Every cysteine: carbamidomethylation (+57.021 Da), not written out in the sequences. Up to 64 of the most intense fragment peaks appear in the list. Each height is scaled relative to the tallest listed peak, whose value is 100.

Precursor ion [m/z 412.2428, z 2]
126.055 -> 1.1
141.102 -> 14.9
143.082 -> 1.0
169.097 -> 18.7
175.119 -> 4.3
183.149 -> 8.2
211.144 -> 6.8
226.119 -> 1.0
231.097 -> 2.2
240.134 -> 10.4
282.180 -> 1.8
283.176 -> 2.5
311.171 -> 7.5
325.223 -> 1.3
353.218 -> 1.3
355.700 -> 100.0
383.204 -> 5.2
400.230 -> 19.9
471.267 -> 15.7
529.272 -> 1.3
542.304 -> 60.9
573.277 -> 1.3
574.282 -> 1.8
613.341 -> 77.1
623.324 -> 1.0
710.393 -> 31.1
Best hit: IPAAAPQR [almost certain]
Calculated mass: 822.4712 Da
Explained intensity: 97%
Backbone bonds with an ion: 6 of 7
Taxon: Homo sapiens
Stretches of unproven order: P6-Q7
Assigned peaks:
126.055 -> 1.1 = ?
141.102 -> 14.9 = internal PA-CO
143.082 -> 1.0 = internal AA
169.097 -> 18.7 = internal PA
175.119 -> 4.3 = y1
183.149 -> 8.2 = a2
211.144 -> 6.8 = b2
226.119 -> 1.0 = internal PQ
231.097 -> 2.2 = ?
240.134 -> 10.4 = internal PAA
282.180 -> 1.8 = b3
283.176 -> 2.5 = ?
311.171 -> 7.5 = internal PAAA
325.223 -> 1.3 = a4
353.218 -> 1.3 = b4
355.700 -> 100.0 = y7²⁺
383.204 -> 5.2 = y3-NH3
400.230 -> 19.9 = y3
471.267 -> 15.7 = y4
529.272 -> 1.3 = ?
542.304 -> 60.9 = y5
573.277 -> 1.3 = ?
574.282 -> 1.8 = ?
613.341 -> 77.1 = y6
623.324 -> 1.0 = ?
710.393 -> 31.1 = y7

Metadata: The sample analysed here came from Homo sapiens. Fragmentation type: HCD.